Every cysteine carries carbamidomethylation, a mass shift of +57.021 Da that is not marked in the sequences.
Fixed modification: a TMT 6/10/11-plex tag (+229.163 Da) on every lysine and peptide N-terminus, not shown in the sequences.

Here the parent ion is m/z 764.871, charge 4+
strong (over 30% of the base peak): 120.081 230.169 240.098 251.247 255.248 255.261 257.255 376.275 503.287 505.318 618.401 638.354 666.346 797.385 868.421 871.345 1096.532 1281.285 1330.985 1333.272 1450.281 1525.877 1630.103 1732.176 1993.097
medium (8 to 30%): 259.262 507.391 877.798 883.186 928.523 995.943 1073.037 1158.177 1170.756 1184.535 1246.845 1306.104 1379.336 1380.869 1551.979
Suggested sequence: LCYMALDFEQEMSTAASSSSLEK, high, 90%
Modifications: only the fixed ones
Molecular formula: C125[13C]8H212N28[15N]2O45S3
Theoretical neutral mass: 3055.4594 Da
Explained intensity: 44%
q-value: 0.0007
Measured neutral mass: 3055.455 Da
Peak assignments:
* 120.081 = imm F
* 230.169 = intact tag
* 376.275 = y1
* 503.287 = b2
* 505.318 = y2
* 618.401 = y3
* 638.354 = a3
* 666.346 = b3
* 797.385 = b4
* 868.421 = b5
* 1096.532 = b7

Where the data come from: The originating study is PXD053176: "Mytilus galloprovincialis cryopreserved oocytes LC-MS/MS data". Organism: Mytilus galloprovincialis. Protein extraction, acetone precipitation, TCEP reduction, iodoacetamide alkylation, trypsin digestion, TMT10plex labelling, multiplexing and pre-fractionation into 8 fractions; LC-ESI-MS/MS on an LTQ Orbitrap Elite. Proteins were cut into peptides with trypsin. MS instrument: LTQ Orbitrap Elite.